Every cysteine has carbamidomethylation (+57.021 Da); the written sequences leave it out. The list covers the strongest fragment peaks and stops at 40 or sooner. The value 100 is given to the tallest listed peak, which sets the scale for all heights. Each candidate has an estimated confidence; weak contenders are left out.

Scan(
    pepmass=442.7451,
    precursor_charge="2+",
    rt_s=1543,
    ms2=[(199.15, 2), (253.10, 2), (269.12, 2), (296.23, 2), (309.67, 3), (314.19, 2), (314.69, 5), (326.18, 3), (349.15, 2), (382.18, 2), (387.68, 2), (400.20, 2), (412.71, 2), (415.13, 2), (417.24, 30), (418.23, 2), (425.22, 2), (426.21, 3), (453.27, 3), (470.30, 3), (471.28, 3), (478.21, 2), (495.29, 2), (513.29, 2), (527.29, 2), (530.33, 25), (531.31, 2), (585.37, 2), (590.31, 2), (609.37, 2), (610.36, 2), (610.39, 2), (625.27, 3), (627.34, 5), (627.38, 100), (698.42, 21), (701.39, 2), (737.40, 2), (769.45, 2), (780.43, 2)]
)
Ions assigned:
m/z 417.24: y3+ +LER
m/z 530.33: y4+ +L
m/z 627.38: y5+ +P
m/z 314.19: y5++
m/z 698.42: y6+ +A
m/z 769.45: y7+ +A
m/z 609.37: y5-H2O+
First choice: DAAPLLER (confidence 0.99)
Mods: none; Formula: C38H65N11O13; Theoretical neutral mass: 883.4763 Da; Matched intensity: 72%; Bond coverage: 5 of 7; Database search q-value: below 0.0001; Organism: Caulobacter vibrioides

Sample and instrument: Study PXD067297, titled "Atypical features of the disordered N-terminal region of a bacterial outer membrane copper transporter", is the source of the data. Species sampled: Caulobacter vibrioides NA1000. Recorded for this sample: strain: NA1000; medium: PYE. The peptides come from proteins digested with trypsin. The measurements were made on timsTOF Pro.